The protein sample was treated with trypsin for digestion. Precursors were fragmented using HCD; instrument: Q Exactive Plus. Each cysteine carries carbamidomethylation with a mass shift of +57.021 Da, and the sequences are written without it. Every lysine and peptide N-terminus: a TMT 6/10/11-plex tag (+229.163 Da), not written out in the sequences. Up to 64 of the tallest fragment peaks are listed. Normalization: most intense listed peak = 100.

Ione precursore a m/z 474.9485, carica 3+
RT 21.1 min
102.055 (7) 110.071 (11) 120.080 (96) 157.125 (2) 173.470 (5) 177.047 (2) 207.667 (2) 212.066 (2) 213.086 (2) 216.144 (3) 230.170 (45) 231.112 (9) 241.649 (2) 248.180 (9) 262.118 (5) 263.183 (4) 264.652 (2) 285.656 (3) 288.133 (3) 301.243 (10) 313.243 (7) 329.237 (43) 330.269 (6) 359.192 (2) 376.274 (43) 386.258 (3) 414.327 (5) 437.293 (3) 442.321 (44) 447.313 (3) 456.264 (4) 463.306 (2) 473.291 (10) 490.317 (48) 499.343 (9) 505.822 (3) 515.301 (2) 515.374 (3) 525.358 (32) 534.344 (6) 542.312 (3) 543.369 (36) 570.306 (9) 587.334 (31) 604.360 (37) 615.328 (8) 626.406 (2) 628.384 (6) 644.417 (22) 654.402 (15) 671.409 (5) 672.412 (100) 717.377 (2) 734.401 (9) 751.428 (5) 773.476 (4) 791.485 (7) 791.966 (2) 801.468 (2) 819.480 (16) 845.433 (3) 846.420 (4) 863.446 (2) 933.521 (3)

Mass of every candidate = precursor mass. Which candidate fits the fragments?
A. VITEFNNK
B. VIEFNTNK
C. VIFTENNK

(A)
Per candidate, the matched b and y ions number 10 for A, 5 for B and 7 for C.

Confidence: firm
Marked peaks: immonium E = 102.055; immonium F = 120.080; cleaved tag = 230.170; FN internal = 262.118; a1 = 301.243; b1 = 329.237; y1 = 376.274; a2 = 414.327; b2 = 442.321; y2-NH3 = 473.291; y2 = 490.317; a3 = 515.374; b3-H2O = 525.358; b3 = 543.369; y3-NH3 = 587.334; y3 = 604.360; a4 = 644.417; b4-H2O = 654.402; b4 = 672.412; y4-NH3 = 734.401; y4 = 751.428; a5 = 791.485; b5-H2O = 801.468; b5 = 819.480; y5-NH3 = 863.446; b6 = 933.521